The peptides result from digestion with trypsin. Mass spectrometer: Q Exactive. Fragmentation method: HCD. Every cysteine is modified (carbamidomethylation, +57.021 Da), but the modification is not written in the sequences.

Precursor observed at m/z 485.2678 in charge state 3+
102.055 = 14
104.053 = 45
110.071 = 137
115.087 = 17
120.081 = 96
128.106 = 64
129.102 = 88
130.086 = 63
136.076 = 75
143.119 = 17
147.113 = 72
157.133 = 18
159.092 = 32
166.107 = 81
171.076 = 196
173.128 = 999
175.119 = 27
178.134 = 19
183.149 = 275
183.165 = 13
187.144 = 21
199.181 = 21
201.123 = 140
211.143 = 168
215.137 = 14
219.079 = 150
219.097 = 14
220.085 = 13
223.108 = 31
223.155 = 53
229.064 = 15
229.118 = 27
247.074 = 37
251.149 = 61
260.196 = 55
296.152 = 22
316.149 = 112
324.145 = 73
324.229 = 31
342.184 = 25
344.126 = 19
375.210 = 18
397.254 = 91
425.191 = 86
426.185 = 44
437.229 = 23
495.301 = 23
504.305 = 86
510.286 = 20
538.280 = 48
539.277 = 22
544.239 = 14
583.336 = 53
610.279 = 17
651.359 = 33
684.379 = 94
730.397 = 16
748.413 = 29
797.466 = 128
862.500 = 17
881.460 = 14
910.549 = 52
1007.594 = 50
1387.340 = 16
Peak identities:
147.113 → y1 +K
260.196 → y2 +I
397.254 → y3 +H
583.336 → y4 +W
684.379 → y5 +T
797.466 → y6 +L
910.549 → y7 +L
1007.594 → y8 +P
504.305 → y8 2+
201.123 → b2 +SL
316.149 → b3 +D
544.239 → b5 +MP
129.102 → y1-H2O
130.086 → y1-NH3
495.301 → y8-H2O 2+
173.128 → a2
183.149 → int PL-CO
187.144 → int LT-CO
211.143 → int PL
215.137 → int LT
219.079 → int DM-CO
223.155 → int HI-CO
229.118 → int LD
247.074 → int DM
251.149 → int HI
296.152 → int WH-CO
324.145 → int WH
324.229 → int PLL
342.184 → int MPL
344.126 → int DMP
425.191 → int TWH
437.229 → int WHI
538.280 → int LTWH
748.413 → int PLLTWH
104.053 → imm(M)
110.071 → imm(H)
159.092 → imm(W)
220.085 → int DM-CO isotope
Interpretation: SLDMPLLTWHIK
Posterior probability: 0.99
Modified residues: none; Formula: C68H108N16O17S; Monoisotopic mass: 1452.7799 Da; Precursor mass error: +1.1 ppm; Share of listed intensity explained: 79%; Backbone bonds with an ion: 10 of 11